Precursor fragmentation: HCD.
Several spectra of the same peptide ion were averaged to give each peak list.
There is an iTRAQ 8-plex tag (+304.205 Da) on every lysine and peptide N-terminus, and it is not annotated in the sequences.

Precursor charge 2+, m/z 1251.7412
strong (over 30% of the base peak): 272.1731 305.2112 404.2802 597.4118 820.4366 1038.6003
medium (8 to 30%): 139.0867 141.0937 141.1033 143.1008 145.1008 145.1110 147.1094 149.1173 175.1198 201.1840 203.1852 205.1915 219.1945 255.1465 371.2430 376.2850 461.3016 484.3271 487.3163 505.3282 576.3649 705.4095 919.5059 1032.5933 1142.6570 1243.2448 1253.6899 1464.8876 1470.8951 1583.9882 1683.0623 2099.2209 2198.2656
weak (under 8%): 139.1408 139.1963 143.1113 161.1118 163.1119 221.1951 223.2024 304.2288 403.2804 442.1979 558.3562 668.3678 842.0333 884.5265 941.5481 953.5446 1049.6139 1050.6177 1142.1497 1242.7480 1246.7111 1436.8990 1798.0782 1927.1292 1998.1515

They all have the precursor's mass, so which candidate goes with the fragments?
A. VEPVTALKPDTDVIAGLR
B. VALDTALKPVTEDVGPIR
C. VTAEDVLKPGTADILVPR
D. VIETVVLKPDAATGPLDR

Option C, VTAEDVLKPGTADILVPR. The b and y ion matches total 3 for A, 3 for B, 25 for C and 4 for D.

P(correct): 99%
Peaks accounted for: 175.1198 y1; 255.1465 y2-NH3; 272.1731 y2; 305.2112 cleaved tag; 371.2430 y3; 376.2850 a1; 404.2802 b1; 442.1979 internal PGTAD; 484.3271 y4; 487.3163 b2-H2O; 505.3282 b2; 558.3562 b3-H2O; 576.3649 b3; 597.4118 y5; 705.4095 b4; 820.4366 b5; 842.0333 y13^2; 884.5265 y8; 919.5059 b6; 941.5481 y9; 953.5446 b13^2; 1032.5933 b7; 1038.6003 y10; 1242.7480 p-H2O^2; 1243.2448 p-NH3^2; 1436.8990 a8; 1464.8876 b8; 1470.8951 y11; 1583.9882 y12; 1683.0623 y13; 1798.0782 y14; 1927.1292 y15; 1998.1515 y16; 2099.2209 y17